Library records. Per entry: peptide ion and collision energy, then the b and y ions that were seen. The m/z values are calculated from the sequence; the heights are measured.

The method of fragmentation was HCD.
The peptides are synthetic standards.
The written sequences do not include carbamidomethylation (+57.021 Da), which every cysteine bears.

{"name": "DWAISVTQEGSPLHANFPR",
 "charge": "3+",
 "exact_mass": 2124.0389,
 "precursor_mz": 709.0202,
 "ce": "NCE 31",
 "mass": [302.114, 373.151, 951.516, 820.413, 604.320, 727.363, 175.119, 741.379, 1095.569, 272.172, 1224.612, 1038.548, 912.474, 876.955, 548.288, 476.262, 776.897, 419.240, 371.193, 486.235],
 "h": [100, 71, 69, 48, 42, 33, 31, 31, 29, 23, 18, 16, 15, 13, 12, 11, 8, 8, 7, 7],
 "label": ["b2", "b3", "y8", "y15 2+", "y5", "y13 2+", "y1", "y6", "y10", "y2", "y11", "y9", "y17 2+", "y16 2+", "y10 2+", "y8 2+", "y14 2+", "y3", "y6 2+", "b4"]}

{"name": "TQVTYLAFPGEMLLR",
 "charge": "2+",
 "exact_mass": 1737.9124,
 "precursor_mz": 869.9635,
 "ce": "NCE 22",
 "mass": [815.444, 962.513, 1033.550, 1146.634, 1410.745, 230.114, 1309.697, 924.483, 777.414, 329.182, 706.377, 1509.813, 430.230, 593.293, 401.287, 718.392, 175.119, 532.328],
 "h": [100, 78, 77, 54, 42, 40, 31, 26, 24, 23, 21, 18, 16, 12, 4, 3, 3, 3],
 "label": ["y7", "y8", "y9", "y10", "y12", "b2", "y11", "b8", "b7", "b3", "b6", "y13", "b4", "b5", "y3", "y6", "y1", "y4"]}

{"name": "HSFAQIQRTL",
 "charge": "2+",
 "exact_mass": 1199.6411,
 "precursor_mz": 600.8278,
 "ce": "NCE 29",
 "mass": [225.098, 976.557, 1063.589, 829.489, 535.281, 758.452, 630.393, 517.309, 372.167, 484.757, 389.251, 443.204, 812.405, 571.262, 684.346, 233.150, 968.506, 132.102, 1069.554, 532.298, 379.730],
 "h": [100, 78, 78, 33, 33, 19, 19, 16, 14, 14, 11, 11, 10, 10, 7, 6, 4, 2, 1, 1, 1],
 "label": ["b2", "y8", "y9", "y7", "b9 2+", "y6", "y5", "y4", "b3", "b8 2+", "y3", "b4", "b7", "b5", "b6", "y2", "b8", "y1", "b9", "y9 2+", "y6 2+"]}

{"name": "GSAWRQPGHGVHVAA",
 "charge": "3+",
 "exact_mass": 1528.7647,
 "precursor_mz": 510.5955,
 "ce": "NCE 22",
 "mass": [635.813, 685.347, 161.092, 686.337, 657.844, 693.363, 489.239, 553.309, 260.160, 690.368, 345.688, 422.725, 564.805, 840.411, 567.284, 420.709, 720.866, 145.061, 844.442, 517.749, 343.672, 747.390, 1133.560, 392.198],
 "h": [100, 31, 15, 10, 9, 7, 6, 4, 4, 4, 3, 3, 3, 3, 3, 2, 2, 2, 2, 1, 1, 1, 1, 1],
 "label": ["b12 2+", "b13 2+", "y2", "b6", "y12 2+", "y13 2+", "b9 2+", "y6", "y3", "y7", "y7 2+", "y9 2+", "y11 2+", "b8", "b11 2+", "b8 2+", "b14 2+", "b2", "y9", "b10 2+", "b6 2+", "y8", "b11", "b7 2+"]}

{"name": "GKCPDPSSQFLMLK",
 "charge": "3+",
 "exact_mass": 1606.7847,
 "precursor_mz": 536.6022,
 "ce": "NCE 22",
 "mass": [558.234, 651.390, 525.786, 866.480, 371.663, 779.448, 186.124, 504.321, 479.208, 433.744, 328.147, 415.179, 391.237, 711.841, 742.319, 279.621, 260.197, 147.113, 953.512, 552.743, 346.154, 1050.565, 609.285, 829.351, 390.228, 957.409, 326.199, 631.826],
 "h": [100, 99, 93, 86, 79, 51, 43, 41, 33, 31, 31, 31, 30, 28, 26, 21, 21, 21, 18, 17, 14, 14, 13, 7, 6, 5, 5, 4],
 "label": ["b5", "y5", "y9 2+", "y7", "b7 2+", "y6", "b2", "y4", "b9 2+", "y7 2+", "b6 2+", "b8 2+", "y3", "y12 2+", "b7", "b5 2+", "y2", "y1", "y8", "b10 2+", "b3", "y9", "b11 2+", "b8", "y6 2+", "b9", "y5 2+", "y11 2+"]}

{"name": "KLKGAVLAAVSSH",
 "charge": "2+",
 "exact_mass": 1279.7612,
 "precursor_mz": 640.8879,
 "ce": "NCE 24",
 "mass": [156.077, 520.298, 911.495, 576.840, 330.141, 1125.699, 951.635, 243.109, 1039.589, 684.367, 242.186, 370.281, 1038.667, 571.283, 710.492, 500.246, 783.436, 498.340, 429.209, 852.567, 597.408, 1152.674],
 "h": [100, 75, 42, 37, 29, 29, 28, 24, 22, 19, 18, 17, 14, 13, 13, 12, 10, 9, 9, 8, 8, 8],
 "label": ["y1", "y11 2+", "y10", "y12 2+", "y3", "b12", "b10", "y2", "y11", "y7", "b2", "b3", "b11", "y6", "b7", "y5", "y8", "b5", "y4", "b9", "b6", "y12"]}

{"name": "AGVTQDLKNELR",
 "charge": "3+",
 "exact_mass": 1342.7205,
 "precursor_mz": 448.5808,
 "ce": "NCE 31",
 "mass": [558.804, 636.849, 531.289, 887.495, 659.383, 772.468, 608.338, 508.280, 175.119, 129.066, 288.203, 386.737, 444.251, 1015.553, 417.246, 1116.601, 330.195, 228.134, 329.182],
 "h": [100, 52, 35, 33, 26, 20, 18, 14, 13, 11, 11, 10, 8, 7, 6, 5, 5, 5, 2],
 "label": ["y9 2+", "y11 2+", "y4", "y7", "y5", "y6", "y10 2+", "y8 2+", "y1", "b2", "y2", "y6 2+", "y7 2+", "y8", "y3", "y9", "y5 2+", "b3", "b4"]}

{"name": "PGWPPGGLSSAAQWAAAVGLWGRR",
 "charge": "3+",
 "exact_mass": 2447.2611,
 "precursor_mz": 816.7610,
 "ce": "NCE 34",
 "mass": [1006.035, 1054.561, 957.508, 175.119, 843.945, 155.081, 341.161, 928.998, 721.394, 900.487, 438.214, 1176.111, 1242.685, 800.429, 1078.532, 422.251],
 "h": [100, 82, 32, 26, 21, 20, 19, 12, 11, 10, 10, 8, 8, 7, 6, 6],
 "label": ["y20 2+", "y21 2+", "y19 2+", "y1", "y16 2+", "b2", "b3", "y18 2+", "y13 2+", "y17 2+", "b4", "y23 2+", "y11", "y15 2+", "b12", "y7 2+"]}

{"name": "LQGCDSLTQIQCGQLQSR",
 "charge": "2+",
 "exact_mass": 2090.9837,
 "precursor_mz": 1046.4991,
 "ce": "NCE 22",
 "mass": [976.463, 925.928, 1318.653, 1089.547, 848.404, 1116.535, 1217.606, 688.374, 390.210, 262.151, 1003.451, 503.294, 774.345, 574.229, 1244.594, 1518.769, 875.393, 1702.789, 242.150, 1589.705, 1431.737, 989.957, 1404.625, 1830.847, 175.119, 1633.796, 631.352, 661.261, 1850.848, 459.202, 1461.646, 897.417],
 "h": [100, 64, 54, 53, 50, 43, 36, 28, 28, 26, 25, 25, 21, 17, 17, 17, 16, 12, 11, 11, 11, 10, 8, 8, 8, 8, 7, 7, 6, 5, 4, 4],
 "label": ["y8", "y16 2+", "y11", "y9", "y7", "b10", "y10", "y6", "y3", "y2", "b9", "y4", "b7", "b5", "b11", "y13", "b8", "b15", "b2", "b14", "y12", "y17 2+", "b12", "b16", "y1", "y14", "y5", "b6", "y16", "b4", "b13", "y15 2+"]}

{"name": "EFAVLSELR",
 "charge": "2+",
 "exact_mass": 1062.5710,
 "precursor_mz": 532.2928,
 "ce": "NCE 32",
 "mass": [617.362, 504.278, 787.467, 716.430, 288.203, 277.118, 348.155, 175.119, 417.246, 447.224, 934.536, 309.184, 358.719, 560.308],
 "h": [100, 50, 48, 32, 18, 16, 13, 7, 6, 2, 2, 1, 1, 1],
 "label": ["y5", "y4", "y7", "y6", "y2", "b2", "b3", "y1", "y3", "b4", "y8", "y5 2+", "y6 2+", "b5"]}